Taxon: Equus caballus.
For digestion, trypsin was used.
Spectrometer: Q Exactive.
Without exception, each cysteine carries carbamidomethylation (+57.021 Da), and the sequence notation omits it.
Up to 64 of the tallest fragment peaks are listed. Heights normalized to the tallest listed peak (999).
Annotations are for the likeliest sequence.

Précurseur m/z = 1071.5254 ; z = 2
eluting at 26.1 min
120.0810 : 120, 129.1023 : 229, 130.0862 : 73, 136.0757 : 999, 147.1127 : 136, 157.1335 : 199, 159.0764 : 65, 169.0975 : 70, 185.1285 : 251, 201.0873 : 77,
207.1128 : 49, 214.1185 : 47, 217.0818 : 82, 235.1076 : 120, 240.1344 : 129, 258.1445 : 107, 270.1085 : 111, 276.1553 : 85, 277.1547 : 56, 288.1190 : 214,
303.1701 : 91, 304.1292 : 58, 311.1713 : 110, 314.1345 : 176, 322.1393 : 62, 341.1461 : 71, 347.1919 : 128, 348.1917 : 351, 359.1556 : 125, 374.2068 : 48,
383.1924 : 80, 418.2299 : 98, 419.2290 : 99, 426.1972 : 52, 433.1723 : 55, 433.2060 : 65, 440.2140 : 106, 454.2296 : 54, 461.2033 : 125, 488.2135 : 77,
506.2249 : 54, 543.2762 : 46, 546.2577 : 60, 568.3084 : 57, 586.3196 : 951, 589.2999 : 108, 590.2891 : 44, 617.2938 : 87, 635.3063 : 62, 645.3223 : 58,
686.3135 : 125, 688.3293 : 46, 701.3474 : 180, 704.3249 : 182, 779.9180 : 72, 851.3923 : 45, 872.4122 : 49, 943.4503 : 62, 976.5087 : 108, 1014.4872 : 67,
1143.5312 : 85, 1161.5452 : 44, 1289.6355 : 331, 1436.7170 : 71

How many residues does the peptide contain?
Residues: 20.

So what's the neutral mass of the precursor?
In daltons, 2141.036, from (m/z − 1.00728) × 2.

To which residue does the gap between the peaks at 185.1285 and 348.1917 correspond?
The gap is 163.0632, which matches tyrosine (Y), residue mass 163.0633.

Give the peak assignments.
Imm-Y at 136.0757; y6 at 586.3196; b3 at 348.1917; y12 at 1289.6355; b2 at 185.1285; y1-H2O at 129.1023; internal-ASE at 288.1190; a2 at 157.1335; internal-PTDFKD at 704.3249; y7 at 701.3474; internal-PTD at 314.1345; y1 at 147.1127; internal-PAA at 240.1344; y3 at 347.1919; internal-FPTD at 461.2033; internal-ASEA at 359.1556; internal-YA at 235.1076; Imm-F at 120.0810; internal-ASE-H2O at 270.1085; internal-PAAA at 311.1713; y9 at 976.5087; internal-PTDFK at 589.2999; y2-H2O at 258.1445; internal-PAAAE at 440.2140; b4 at 419.2290; y4 at 418.2299; b6-H2O at 617.2938; y2 at 276.1553; internal-SE at 217.0818; internal-EA at 201.0873; y1-NH3 at 130.0862; y13 at 1436.7170; internal-PA at 169.0975; internal-AS at 159.0764; internal-YAS at 322.1393; b6 at 635.3063; internal-YAS-H2O at 304.1292; y12++ at 645.3223; y6-H2O at 568.3084; internal-LY at 277.1547; internal-DFKD at 506.2249; internal-YA-CO at 207.1128; internal-AAA at 214.1185; b7-H2O at 688.3293

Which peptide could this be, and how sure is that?
ALYASEAFPTDFKDPAAAEK, high, 99%

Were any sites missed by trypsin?
n = 1; after K13.

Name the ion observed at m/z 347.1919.
m/z 347.1919 is labelled y3, which refers to the last 3 residues (AEK), charge 1+.